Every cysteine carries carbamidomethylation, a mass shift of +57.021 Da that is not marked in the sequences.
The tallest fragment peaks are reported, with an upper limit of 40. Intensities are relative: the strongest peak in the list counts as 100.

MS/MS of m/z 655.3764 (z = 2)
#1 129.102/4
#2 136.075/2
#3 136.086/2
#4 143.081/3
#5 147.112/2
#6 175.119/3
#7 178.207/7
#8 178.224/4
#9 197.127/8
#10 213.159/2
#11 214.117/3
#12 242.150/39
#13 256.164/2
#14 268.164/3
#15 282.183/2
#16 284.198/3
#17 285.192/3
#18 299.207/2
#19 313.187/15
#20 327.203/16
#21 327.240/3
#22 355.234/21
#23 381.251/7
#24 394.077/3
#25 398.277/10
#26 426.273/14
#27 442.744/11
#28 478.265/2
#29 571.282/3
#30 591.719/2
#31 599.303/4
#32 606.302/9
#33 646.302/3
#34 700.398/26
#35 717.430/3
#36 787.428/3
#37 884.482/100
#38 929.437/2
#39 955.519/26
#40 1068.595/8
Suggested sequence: AAVLAPSPGALQSK (very high, 99%)
Mods: none
Molecular formula: C58H100N16O18
Calculated mass: 1308.7402 Da
Precursor mass error: -1.5 ppm
Matched intensity: 78%
Precursor neutral mass: 1308.738 Da
Stretches of unproven order: P8-S13
Peak annotations: y1-18 129.102; b2 143.081; y1 147.112; int(VL) 213.159; b3 242.150; int(LAP) 282.183; int(AVL) 284.198; int(ALQ) 313.187; a4 327.240; b4 355.234; int(VLAP) 381.251; a5 398.277; b5 426.273; y9^2 442.744; y10^2 478.265; y7 700.398; y8 787.428; y9 884.482; y10 955.519; y11 1068.595

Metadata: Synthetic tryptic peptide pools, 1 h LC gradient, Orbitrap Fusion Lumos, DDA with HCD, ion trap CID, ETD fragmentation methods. Sample conditions: run type: standard; material: synthetic tryptic peptide pool. The technique used to fragment the peptides was HCD. The peptides are synthetic standards.